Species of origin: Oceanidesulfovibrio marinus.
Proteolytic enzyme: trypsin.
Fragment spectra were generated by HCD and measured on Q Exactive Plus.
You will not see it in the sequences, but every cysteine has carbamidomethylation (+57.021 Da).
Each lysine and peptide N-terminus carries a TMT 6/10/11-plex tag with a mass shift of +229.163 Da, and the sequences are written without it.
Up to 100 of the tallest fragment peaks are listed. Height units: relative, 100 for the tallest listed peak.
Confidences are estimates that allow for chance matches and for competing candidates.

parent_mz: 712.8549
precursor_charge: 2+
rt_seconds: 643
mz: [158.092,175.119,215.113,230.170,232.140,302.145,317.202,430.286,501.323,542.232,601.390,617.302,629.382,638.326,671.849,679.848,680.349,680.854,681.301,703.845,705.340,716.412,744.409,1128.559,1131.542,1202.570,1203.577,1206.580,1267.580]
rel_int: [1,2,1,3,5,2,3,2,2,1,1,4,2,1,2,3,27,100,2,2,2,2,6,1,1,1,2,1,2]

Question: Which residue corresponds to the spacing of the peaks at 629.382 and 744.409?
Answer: A residue mass of 115.027, that of aspartate (D), matches the observed gap of 115.027.

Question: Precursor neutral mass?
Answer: First m/z − 1.00728, then × 2: 1423.695 Da.

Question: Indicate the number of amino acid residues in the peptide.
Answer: Its length is 11 residues.

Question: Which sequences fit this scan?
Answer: SLAQDM(+15.99)SQSGR
Posterior probability: 0.99

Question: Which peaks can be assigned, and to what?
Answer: 158.092 is y1-17 | 175.119 is y1 | 215.113 is y2-17 | 230.170 is intact tag | 232.140 is y2 | 302.145 is y3-17 | 317.202 is b1 | 430.286 is b2 | 501.323 is b3 | 601.390 is a4 | 617.302 is y6-64 | 629.382 is b4 | 680.854 is p-64(2+) | 681.301 is y6 | 703.845 is p-18(2+) | 716.412 is a5 | 744.409 is b5

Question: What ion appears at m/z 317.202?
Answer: m/z 317.202 represents b1, namely the first residue (S), charge 1+.

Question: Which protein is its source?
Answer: histidine kinase (E8L03_14565, A0ABX6NKB1), residues 721 to 731; number of other genes with the same peptide: 1.